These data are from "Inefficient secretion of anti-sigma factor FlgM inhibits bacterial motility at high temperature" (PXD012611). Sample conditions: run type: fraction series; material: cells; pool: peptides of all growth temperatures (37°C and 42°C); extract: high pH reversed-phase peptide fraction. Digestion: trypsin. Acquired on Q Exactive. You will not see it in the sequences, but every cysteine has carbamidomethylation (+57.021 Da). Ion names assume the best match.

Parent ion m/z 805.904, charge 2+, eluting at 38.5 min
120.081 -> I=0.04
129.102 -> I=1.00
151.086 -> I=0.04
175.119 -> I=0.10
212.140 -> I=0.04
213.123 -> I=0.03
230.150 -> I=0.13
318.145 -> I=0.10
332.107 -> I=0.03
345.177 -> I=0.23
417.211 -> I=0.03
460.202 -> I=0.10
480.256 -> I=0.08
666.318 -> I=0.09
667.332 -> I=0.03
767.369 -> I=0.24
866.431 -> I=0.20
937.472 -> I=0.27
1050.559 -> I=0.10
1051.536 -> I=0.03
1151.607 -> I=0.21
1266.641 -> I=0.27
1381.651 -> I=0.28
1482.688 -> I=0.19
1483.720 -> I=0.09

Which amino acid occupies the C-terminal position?
Arginine, written R.

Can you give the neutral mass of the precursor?
Neutral mass: 1609.793 Da; formula: (m/z − 1.00728) × 2.

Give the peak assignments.
120.081  imm. F
175.119  y_1
212.140  b_2-H2O
213.123  b_2-NH3
230.150  b_2
332.107  internal TN(+0.98)D
345.177  b_3
460.202  b_4
480.256  y_4
666.318  y_6
767.369  y_7
866.431  y_8
937.472  y_9
1050.559  y_10
1151.607  y_11
1266.641  y_12
1381.651  y_13
1482.688  y_14

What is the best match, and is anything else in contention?
KTN(+0.98)DTLAVTGEAFSR
Reliability: confident, 99%

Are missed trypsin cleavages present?
1, on the C-terminal side of K1.

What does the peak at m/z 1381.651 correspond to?
m/z 1381.651: y_13, the last 13 residues (NDTLAVTGEAFSR), charge 1+.

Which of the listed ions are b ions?
b2, b3 and b4.

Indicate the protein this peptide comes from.
L-cystine-binding protein TcyJ (tcyJ, P0AEM9), residues 207 to 221.